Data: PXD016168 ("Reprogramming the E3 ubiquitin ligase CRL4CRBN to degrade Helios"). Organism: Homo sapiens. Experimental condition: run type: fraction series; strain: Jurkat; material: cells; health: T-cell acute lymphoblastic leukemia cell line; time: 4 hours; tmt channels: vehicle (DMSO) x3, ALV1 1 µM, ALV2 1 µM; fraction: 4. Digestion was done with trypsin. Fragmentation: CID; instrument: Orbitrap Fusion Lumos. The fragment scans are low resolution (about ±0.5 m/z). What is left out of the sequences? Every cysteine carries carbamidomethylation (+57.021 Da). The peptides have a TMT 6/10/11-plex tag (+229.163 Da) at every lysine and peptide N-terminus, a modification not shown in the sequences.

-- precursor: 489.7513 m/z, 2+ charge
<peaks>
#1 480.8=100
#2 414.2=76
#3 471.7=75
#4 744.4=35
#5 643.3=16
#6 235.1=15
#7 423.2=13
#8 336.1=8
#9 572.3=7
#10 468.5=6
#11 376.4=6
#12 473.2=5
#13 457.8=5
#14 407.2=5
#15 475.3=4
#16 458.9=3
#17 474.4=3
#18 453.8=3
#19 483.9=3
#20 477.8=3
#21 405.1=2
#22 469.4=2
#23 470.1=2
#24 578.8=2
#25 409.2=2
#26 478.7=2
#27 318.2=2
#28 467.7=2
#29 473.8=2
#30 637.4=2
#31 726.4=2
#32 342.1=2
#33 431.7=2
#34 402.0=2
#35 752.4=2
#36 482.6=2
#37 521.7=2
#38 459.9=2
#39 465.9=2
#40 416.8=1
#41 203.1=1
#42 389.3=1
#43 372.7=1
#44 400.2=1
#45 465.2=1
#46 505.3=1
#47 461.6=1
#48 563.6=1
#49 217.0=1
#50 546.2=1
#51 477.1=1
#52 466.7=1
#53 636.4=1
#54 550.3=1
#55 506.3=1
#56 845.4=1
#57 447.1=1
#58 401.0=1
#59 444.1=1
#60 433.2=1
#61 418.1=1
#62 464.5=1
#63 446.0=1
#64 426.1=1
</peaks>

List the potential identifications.
ENVATTD, confident

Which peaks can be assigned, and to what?
ion	m/z
y(2)	235.1
y(3)-H2O	318.2
y(3)	336.1
y(4)	407.2
b(2)	473.2
precursor-H2O(2+)	480.8
b(3)	572.3
b(4)	643.3
b(5)	744.4